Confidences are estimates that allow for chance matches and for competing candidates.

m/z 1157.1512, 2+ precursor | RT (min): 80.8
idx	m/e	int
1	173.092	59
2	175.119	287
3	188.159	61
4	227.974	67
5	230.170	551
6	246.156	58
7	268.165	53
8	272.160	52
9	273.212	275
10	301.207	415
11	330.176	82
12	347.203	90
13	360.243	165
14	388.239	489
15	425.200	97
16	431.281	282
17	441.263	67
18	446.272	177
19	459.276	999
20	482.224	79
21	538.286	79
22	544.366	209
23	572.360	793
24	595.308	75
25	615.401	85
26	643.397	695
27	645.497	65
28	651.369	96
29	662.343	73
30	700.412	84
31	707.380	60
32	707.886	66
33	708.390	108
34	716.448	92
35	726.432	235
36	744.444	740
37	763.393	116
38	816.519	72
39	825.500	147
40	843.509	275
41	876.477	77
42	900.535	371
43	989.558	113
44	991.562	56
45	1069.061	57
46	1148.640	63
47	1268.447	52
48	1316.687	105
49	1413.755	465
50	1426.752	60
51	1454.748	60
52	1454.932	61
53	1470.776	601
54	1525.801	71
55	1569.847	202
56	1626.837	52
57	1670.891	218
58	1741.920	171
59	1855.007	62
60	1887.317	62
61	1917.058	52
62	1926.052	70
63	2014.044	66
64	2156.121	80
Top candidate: [+229.1629]-ASALATVGPPTELITSEVTAR [firm]
Theoretical neutral mass: 2312.2790 Da; Precursor mass error: +3.8 ppm; Bond coverage: 16 of 20; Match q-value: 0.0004; Source protein: Collagen alpha-1(XIV) chain (COL14A1, G1T933); Location: 347-367; Residues the ladder does not order: P9-E12, S16-E17
Identified fragments: b3 (459.276); b4 (572.360); b6 (744.444); b5 (643.397); y14 (1470.776); tag ion (230.170); b2 (388.239); y13 (1413.755); b1 (301.207); b8 (900.535); y1 (175.119); a3 (431.281); b7 (843.509); a1 (273.212); b6-H2O (726.432); y16 (1670.891); a4 (544.366); y15 (1569.847); y4 (446.272); y17 (1741.920); a2 (360.243); b7-H2O (825.500); y7 (763.393); y9 (989.558); y13(2+)+2i (708.390); internal-PPTE (425.200); internal-PPTELI (651.369); a6 (716.448); y3 (347.203); a5 (615.401); y3-NH3 (330.176); internal-PPTEL (538.286); y8 (876.477); y6 (662.343); y19 (1926.052); b3-H2O (441.263); y13(2+)+i (707.886); p-NH3(2+) (1148.640); y18 (1855.007); y13(2+) (707.380); internal-AT (173.092); y2 (246.156); internal-SAL (272.160)

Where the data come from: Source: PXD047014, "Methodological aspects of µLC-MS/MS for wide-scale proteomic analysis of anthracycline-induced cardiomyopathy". The analysed material came from Oryctolagus cuniculus. Recorded for this sample: strain: New Zealand White; material: left ventricular myocardium; tmt channels: daunorubicin-treated and saline control, 3 animals each. The proteins underwent trypsin digestion. The peptide ions were fragmented by HCD; the mass spectrometer was Q Exactive.